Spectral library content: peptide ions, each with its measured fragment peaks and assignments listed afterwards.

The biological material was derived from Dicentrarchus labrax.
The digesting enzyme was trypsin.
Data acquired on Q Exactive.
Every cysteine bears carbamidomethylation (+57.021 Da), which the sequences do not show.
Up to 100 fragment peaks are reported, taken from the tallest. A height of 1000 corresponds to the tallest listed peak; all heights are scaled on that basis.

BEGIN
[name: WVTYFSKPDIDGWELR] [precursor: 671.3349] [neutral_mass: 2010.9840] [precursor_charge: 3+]
mz  INTENSITY  ion
1100.536  1000  y_9
258.160  633  a_2
215.139  499
241.133  419
660.346  415  y_5
159.092  403  immonium W
237.123  357
888.455  273  y_7
265.118  269
216.134  254
170.060  202
588.335  199
935.520  185
1098.584  182
186.128  173
288.203  167  y_2
701.417  158
286.155  155  b_2
243.134  148
848.489  132
213.139  129
775.371  128  y_6
187.087  126
175.119  123  y_1
197.129  112
412.187  94  int(TYF)
1315.665  91  y_11
283.144  76
457.209  75
1228.631  75  y_10
147.113  66
225.123  65
1003.484  64  y_8
1122.599  63
269.128  61
1463.735  61  y_12 isotope
235.108  59
223.108  59
363.202  55  int(FSK)
213.087  55
200.103  54
201.123  52
389.240  51
863.925  50  y_14^2+
207.113  49
345.192  49  int(FSK-18)
144.081  48
517.299  47
199.181  47
260.197  46
233.092  44
173.129  43
1462.733  40  y_12
614.820  40  y_10^2+
731.866  40  y_12^2+
329.145  40
442.231  40
228.134  39
371.229  38
311.138  38
417.244  38  y_3
196.112  37
883.950  37
233.164  36
603.323  36  y_4
604.277  36
380.161  36  int(YFS-18)
499.219  35  int(TYFS)
1060.514  34
746.358  34
171.113  33
251.102  33
388.186  32  y_6^2+
326.170  32  int(PDI)
791.400  32
481.209  31
369.191  30  b_3-18
995.495  30
227.175  30
298.156  30
550.770  29  y_9^2+
398.171  28  int(YFS)
266.161  28
370.175  27
219.134  27
241.122  27
187.144  27
387.204  27  b_3
144.566  27
346.176  26
441.197  26  int(PDID)
170.118  25
229.119  25
813.903  25
200.139  25
196.771  25
157.097  25
1260.640  24
731.441  24
184.112  24
END
Match probability: 99%

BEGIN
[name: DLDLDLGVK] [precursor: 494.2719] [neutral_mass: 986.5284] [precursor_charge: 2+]
mz  INTENSITY  ion
201.123  1000  a_2
86.097  375  immonium L/I
229.118  161  b_2
759.425  152  y_7
416.286  102  y_4
344.145  102  b_3
88.040  91  a_1
303.203  89  y_3
200.139  83
72.081  81  immonium V
183.113  77
644.397  60  y_6
147.113  60  y_1
70.066  56
531.312  56  y_5
141.102  53
133.061  51
175.119  47
598.333  47
514.251  47
129.102  45  y_1-18
120.081  33
130.086  30  y_1-17
84.081  29  immonium K-17
286.140  29  int(DLG)
136.076  27
711.416  27
246.181  25  y_2
276.065  22
532.323  22
156.102  22
613.319  21
401.166  20
184.097  17
211.107  17  b_2-18
155.118  16
104.053  16
399.224  15  int(LDLG)
138.091  15
223.155  15
427.218  15
486.255  14
385.209  14  int(DLGV)
451.267  13
248.070  13
159.091  13
92.482  12
185.165  12
110.072  12
456.212  10
END
Match probability: 99%

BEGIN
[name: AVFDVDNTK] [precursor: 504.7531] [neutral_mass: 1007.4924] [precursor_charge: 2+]
mz  INTENSITY  ion
143.118  1000  a_2
120.081  588  immonium F
72.082  565  immonium V
171.113  319  b_2
86.097  251
70.066  193
691.325  177  y_6
576.298  151  y_5
129.102  127  y_1-18
110.072  122
136.076  115
838.393  111  y_7
263.103  108  int(FD)
84.081  92  immonium K-17
147.113  89  y_1
362.203  83  y_3
477.231  79  y_4
130.086  58  y_1-17
235.108  56  int(FD-28)
248.160  48  y_2
406.185  47
217.097  43
345.177  38  y_3-17
219.150  35
175.119  33
84.045  30
434.178  29
87.056  28  immonium N
74.061  28  immonium T
215.103  28  int(DV)
418.995  27
102.055  27
362.171  20  int(VFD)
187.108  20  int(DV-28)
100.076  18
101.072  18
230.077  18  int(DN)
477.198  18  int(FDVD)
558.292  17  y_5-18
820.383  17  y_7-18
637.324  17
329.145  16  int(VDN)
129.066  16
331.125  16  int(DNT)
171.105  15
240.134  15
157.134  15
70.030  14
535.229  14
460.205  14  y_4-17
88.040  14  immonium D
459.221  14  y_4-18
392.707  14
647.347  14
276.156  14
258.144  14
442.194  13
433.208  13  b_4
201.124  13
344.193  13  y_3-18
169.061  13
316.645  13
251.151  12
470.279  12
372.225  12
216.098  12  int(NT)
226.118  12
318.181  12  b_3
733.340  11
158.092  11
167.055  11
133.043  11
261.156  11
299.062  10
235.119  10
283.355  10
568.293  10
273.160  10
349.183  10
197.128  10
END
Match probability: 99%

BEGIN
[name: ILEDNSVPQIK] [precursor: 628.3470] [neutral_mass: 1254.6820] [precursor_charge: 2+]
mz  INTENSITY  ion
485.308  1000  y_4
199.180  672  a_2
227.175  248  b_2
226.118  206  int(PQ)
1029.520  184  y_9
133.043  162
129.102  141  y_1-18
900.480  140  y_8
339.202  128  int(PQI)
147.113  125  y_1
801.457  122
130.086  105  y_1-17
200.103  103
243.134  99  int(LE)
260.196  88  y_2
785.448  76  y_7
305.091  74
215.139  71  int(LE-28)
671.407  68  y_6
751.432  68
584.376  66  y_5
115.087  64
914.536  63
1056.609  62
271.140  54
102.055  50  immonium E
263.069  47
89.071  42
145.061  42
428.141  42
911.482  41
183.077  40
101.071  40  immonium Q
136.076  40
175.119  40
475.288  40
143.082  40
327.203  39  y_6-18^2+
187.144  39
985.572  39
410.131  37
388.254  37  y_3
246.127  37
446.151  36  int(EDNS)
87.100  36
162.088  34
450.269  33
198.124  33  int(PQ-28)
710.290  32
215.103  32
342.176  31
357.213  30
236.104  30
299.099  30
157.133  29
362.139  28
1011.504  28  y_9-18
1031.530  28
625.237  28
631.353  28
730.422  28
120.081  27
325.150  27
1125.567  26  y_10-17
371.227  26  y_3-17
110.072  26
405.144  25
440.893  25
1255.110  25
527.207  25
283.140  24
538.210  23
566.269  23
183.113  23
467.298  23  y_4-18
883.448  22  y_8-17
246.181  22
808.821  22
341.109  22
245.076  21  int(ED)
437.436  20
311.172  20
473.875  20
218.151  20
334.105  20
436.101  19
212.103  19
134.486  19
499.222  19
436.197  18
127.073  17
104.932  16
171.825  15
END
Match probability: 99%

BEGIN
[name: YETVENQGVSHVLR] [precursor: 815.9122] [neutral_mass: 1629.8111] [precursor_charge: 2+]
mz  INTENSITY  ion
767.452  1000  y_7
293.113  996  b_2
1009.554  971  y_9
1138.592  948  y_10
136.076  921  immonium Y
611.362  785  y_5
355.069  753
299.061  747
376.150  578  b_3-18
265.118  473  a_2
394.161  452  b_3
175.118  439  y_1
196.771  425
285.009  374
173.128  349  int(TV-28)
895.511  348  y_8
1193.631  345
813.645  316
950.228  311
992.530  297  y_9-17
630.557  296
146.764  294
201.123  292  int(TV)
239.095  287
288.203  281  y_2
344.978  277
392.424  272
117.379  271
196.257  258
279.292  254
123.219  244
172.490  240
114.693  237
END
Match probability: 99%

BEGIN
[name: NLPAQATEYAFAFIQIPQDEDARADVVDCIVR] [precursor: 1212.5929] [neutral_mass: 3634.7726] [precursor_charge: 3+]
mz  INTENSITY  ion
297.155  1000  int(PAQ)
547.301  956  y_4
929.440  790  y_16^2+
1557.253  581  y_27^2+ isotope
1406.187  480  y_24^2+
1324.656  465  y_23^2+
1289.140  423  y_22^2+
368.192  410  int(PAQA)
860.464  374  y_7
1215.606  365  y_21^2+
1521.231  352  y_26^2+
1107.053  336  y_19^2+ isotope
1273.666  336  y_11
1180.088  300  y_20^2+
1470.710  281  y_25^2+
637.337  232  y_11^2+
1050.501  220
1106.549  220  y_19^2+
1704.833  215  y_30^2+
1556.755  214  y_27^2+
598.282  213  int(PAQATE)
985.982  194  y_17^2+
1840.844  184  y_16-17
451.229  181
325.186  172  b_3
1041.498  169  b_10-18
580.271  157
832.381  145
1050.014  143  y_18^2+
1517.727  138  y_13
595.319  136  b_6
761.342  122
759.371  107  y_13^2+
1197.555  104
469.239  104  int(PAQAT)
1311.573  101
283.139  95
979.449  91
269.160  89
1620.785  88  y_28^2+
1137.227  83
1131.573  79
1656.301  76  y_29^2+
1612.273  76  y_28-17^2+
971.448  75  b_9-17
743.392  75  y_6-18
340.197  74
578.291  73  b_6-17
585.214  73  int(PQDED)
1046.529  70  y_9
1438.698  64
1256.645  62  y_11-17
814.371  59
1551.781  57
351.165  56
524.284  55  b_5
1499.719  55  y_13-18
1131.883  53
434.203  53
830.424  53
420.223  53
743.332  52
662.326  52  y_5
1797.843  51
1280.624  51  y_22-17^2+
2863.359  51
1059.505  51  b_10
257.160  49  y_2-17
1207.589  49  b_11 isotope
562.261  49
1462.205  49  y_25-17^2+
1549.245  48
825.404  48  b_8
1206.588  48  b_11
1611.795  48
1032.478  47
696.367  47  b_7
1310.643  45
807.400  45  b_8-18
1697.320  45
975.488  44  y_8
678.358  44  b_7-18
1812.869  44
2265.070  44
1041.010  43  y_18-18^2+
1857.878  43  y_16
970.463  42  b_9-18
507.256  42  b_5-17
720.405  42
1131.220  42
988.470  41  b_9
1548.239  41  y_27-17^2+
727.371  41
280.129  41
607.322  40
573.338  40
2102.020  40  b_19-17
567.322  39  a_6
954.507  39
490.228  39
END
Match probability: 99%